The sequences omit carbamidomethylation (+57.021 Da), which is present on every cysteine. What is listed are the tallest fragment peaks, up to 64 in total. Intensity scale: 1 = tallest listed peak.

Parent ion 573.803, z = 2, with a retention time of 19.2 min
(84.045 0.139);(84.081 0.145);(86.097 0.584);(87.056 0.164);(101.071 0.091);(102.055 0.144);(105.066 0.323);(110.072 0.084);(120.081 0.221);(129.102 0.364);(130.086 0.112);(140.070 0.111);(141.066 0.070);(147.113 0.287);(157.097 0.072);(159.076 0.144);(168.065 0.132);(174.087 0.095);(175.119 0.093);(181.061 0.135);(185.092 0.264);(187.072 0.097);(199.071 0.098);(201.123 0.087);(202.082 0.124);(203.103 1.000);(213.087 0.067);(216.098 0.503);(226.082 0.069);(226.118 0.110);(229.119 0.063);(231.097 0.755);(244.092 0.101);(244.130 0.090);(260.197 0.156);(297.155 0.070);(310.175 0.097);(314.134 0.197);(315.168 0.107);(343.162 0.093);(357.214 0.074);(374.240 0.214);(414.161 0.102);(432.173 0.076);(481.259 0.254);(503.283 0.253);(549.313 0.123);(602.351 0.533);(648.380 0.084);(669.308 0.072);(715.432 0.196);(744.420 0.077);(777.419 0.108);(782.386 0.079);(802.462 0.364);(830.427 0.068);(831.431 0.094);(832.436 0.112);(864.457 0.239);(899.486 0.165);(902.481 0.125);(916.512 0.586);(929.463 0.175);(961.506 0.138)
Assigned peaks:
84.045: Imm-E-H2O
84.081: Imm-K-NH3
86.097: Imm-L/I
87.056: Imm-N
102.055: Imm-E
129.102: y(1)-H2O
130.086: y(1)-NH3
147.113: y(1)
174.087: internal-NS-CO
201.123: internal-SI
202.082: internal-NS
203.103: a(2)
213.087: b(2)-H2O
216.098: internal-EN-CO
226.082: internal-EN-H2O
229.119: internal-VE
231.097: b(2)
244.092: internal-EN
260.197: y(2)
297.155: internal-NSI-H2O
315.168: internal-NSI
343.162: internal-VEN
357.214: y(3)-NH3
374.240: y(3)
414.161: b(4)-H2O
432.173: b(4)
503.283: y(4)
602.351: y(5)
715.432: y(6)
802.462: y(7)
899.486: y(8)-NH3
916.512: y(8)
Putative peptide: TENSIVENLK
Chance of being right: 0.99
Other contenders: n/a
Modified residues: none | Formula: C48H83N13O19 | Monoisotopic mass: 1145.5928 Da | Matched intensity: 65% | Measured neutral mass: 1145.591 Da | Residues whose order the peaks leave open: T1-E2

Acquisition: The sample derives from Homo sapiens. Sample conditions: run type: fraction series; strain: Hep3B; material: cells; health: hepatocellular carcinoma; method: Q Exactive, data-dependent LC-MS/MS; fraction: fraction 21. Frag. method: HCD.